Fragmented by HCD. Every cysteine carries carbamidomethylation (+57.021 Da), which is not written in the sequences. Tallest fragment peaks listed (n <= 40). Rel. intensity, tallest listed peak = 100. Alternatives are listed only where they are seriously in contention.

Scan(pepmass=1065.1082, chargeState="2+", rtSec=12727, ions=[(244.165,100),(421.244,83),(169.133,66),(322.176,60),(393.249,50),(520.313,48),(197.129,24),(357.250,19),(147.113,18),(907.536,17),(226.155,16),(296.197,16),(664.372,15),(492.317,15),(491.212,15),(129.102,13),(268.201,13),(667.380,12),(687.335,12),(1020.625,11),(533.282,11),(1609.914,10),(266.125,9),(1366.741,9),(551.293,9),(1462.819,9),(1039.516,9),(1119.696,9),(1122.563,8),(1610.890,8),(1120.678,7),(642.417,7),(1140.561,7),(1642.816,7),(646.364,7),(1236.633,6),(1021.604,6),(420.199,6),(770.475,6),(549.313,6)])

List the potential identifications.
(-17.03)-QLPVVFEDVVLHQATILPK
ID confidence: 0.99

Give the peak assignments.
244.17 y2+; 421.24 b4+; 322.18 b3+; 393.25 a4+; 520.31 b5+; 197.13 a2+; 357.25 y3+; 147.11 y1+; 907.54 y8+; 226.16 y2-H2O+; 296.20 int PVV; 492.32 a5+; 491.21 int VFED; 129.10 y1-H2O+; 667.38 b6+; 687.34 int PVVFED; 1020.63 y9+; 266.13 int HQ; 1462.82 y13+; 1119.70 y10+; 642.42 y6+; 770.48 y7+

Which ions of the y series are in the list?
y1, y2, y3, y6, y7, y8, y9, y10 and y13.